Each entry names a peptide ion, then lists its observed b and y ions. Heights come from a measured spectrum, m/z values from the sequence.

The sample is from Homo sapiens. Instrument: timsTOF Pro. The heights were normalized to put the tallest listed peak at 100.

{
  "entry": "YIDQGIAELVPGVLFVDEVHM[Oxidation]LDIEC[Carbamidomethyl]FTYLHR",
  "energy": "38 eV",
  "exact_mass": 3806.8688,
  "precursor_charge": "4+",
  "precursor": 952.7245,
  "peaks": [[312.178, 71, "y_2"], [392.182, 45, "b_3"], [520.240, 81, "b_4"], [563.261, 75, "y_8++"], [577.262, 57, "b_5"], [689.373, 92, "y_5"], [690.346, 100, "b_6"], [761.383, 47, "b_7"], [836.441, 46, "y_6"], [875.906, 71, "y_13++"], [890.425, 62, "b_8"], [989.961, 74, "y_15++"], [1003.509, 46, "b_9"], [1102.578, 19, "b_10"], [1125.515, 75, "y_8"], [1170.543, 61, "y_18++"]]
}

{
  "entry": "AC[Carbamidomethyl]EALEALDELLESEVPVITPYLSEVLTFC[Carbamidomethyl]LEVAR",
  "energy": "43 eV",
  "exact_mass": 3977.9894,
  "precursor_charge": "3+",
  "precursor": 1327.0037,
  "peaks": [[345.224, 100, "y_3"], [745.319, 19, "b_7"], [747.382, 61, "y_6"], [894.450, 57, "y_7"], [949.490, 90, "y_16++"], [995.498, 55, "y_8"], [1104.093, 99, "y_19++"]]
}

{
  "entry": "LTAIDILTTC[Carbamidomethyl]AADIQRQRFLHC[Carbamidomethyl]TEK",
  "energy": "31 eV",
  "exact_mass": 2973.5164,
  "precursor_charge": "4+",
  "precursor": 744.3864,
  "peaks": [[286.176, 42, "b_3"], [399.260, 73, "b_4"], [514.287, 39, "b_5"], [545.777, 7, "y_8++"], [627.371, 60, "b_6"], [687.857, 100, "y_10++"], [1173.618, 28, "b_11"], [1174.583, 96, "y_19++"]]
}

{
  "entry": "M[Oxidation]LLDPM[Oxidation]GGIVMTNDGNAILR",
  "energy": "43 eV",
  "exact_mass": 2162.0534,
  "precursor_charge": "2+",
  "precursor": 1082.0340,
  "peaks": [[374.211, 36, "b_3"], [401.287, 49, "y_3"], [489.238, 100, "b_4"], [643.389, 44, "y_6"], [733.326, 35, "b_6"], [960.453, 40, "b_9"], [973.506, 57, "y_9"], [1059.521, 47, "b_10"], [1104.547, 37, "y_10"], [1203.615, 25, "y_11"], [1291.609, 25, "b_12"], [1430.742, 37, "y_14"], [1674.830, 64, "y_16"]]
}

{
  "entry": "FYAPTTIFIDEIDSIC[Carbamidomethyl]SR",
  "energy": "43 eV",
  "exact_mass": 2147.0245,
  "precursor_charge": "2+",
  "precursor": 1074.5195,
  "peaks": [[311.139, 62, "b_2"], [382.176, 85, "b_3"], [422.182, 51, "y_3"], [535.266, 100, "y_4"], [580.277, 63, "b_5"], [622.298, 65, "y_5"], [681.324, 60, "b_6"], [737.325, 32, "y_6"], [794.408, 98, "b_7"], [850.409, 35, "y_7"], [941.477, 8, "b_8"], [979.451, 57, "y_8"], [1054.561, 68, "b_9"], [1094.478, 68, "y_9"], [1207.562, 57, "y_10"], [1354.631, 44, "y_11"], [1568.762, 12, "y_13"]]
}